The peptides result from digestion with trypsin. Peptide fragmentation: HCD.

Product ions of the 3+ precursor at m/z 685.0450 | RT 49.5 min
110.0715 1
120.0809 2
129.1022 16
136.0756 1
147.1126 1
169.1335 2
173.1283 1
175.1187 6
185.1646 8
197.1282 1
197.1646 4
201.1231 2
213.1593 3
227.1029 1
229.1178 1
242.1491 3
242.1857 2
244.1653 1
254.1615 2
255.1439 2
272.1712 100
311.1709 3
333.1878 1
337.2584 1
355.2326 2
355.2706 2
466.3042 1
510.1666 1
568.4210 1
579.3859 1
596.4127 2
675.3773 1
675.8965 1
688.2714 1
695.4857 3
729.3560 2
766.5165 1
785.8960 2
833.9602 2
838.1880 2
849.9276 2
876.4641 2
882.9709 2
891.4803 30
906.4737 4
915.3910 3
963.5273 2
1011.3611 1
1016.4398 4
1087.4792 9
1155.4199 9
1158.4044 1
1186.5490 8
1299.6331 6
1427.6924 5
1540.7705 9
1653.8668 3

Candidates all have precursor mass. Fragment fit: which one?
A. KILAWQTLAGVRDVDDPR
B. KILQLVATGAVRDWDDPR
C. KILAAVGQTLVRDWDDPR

B

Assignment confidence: 0.99
Fragment annotation:
272.1712 y2
891.4803 b16²⁺
1186.5490 y10
185.1646 internal LV-CO
175.1187 y1
906.4737 y16²⁺
242.1491 internal LQ
213.1593 internal LV
695.4857 b6
596.4127 b5
355.2326 internal ILQ
255.1439 y2-NH3
882.9709 b16-NH3²⁺
242.1857 b2
785.8960 y14²⁺
849.9276 y15²⁺
729.3560 y13²⁺
833.9602 b15²⁺
169.1335 b3-H2O²⁺
254.1615 y2-H2O
355.2706 b3
337.2584 b3-H2O
766.5165 b7
466.3042 b4-NH3
568.4210 a5
579.3859 b5-NH3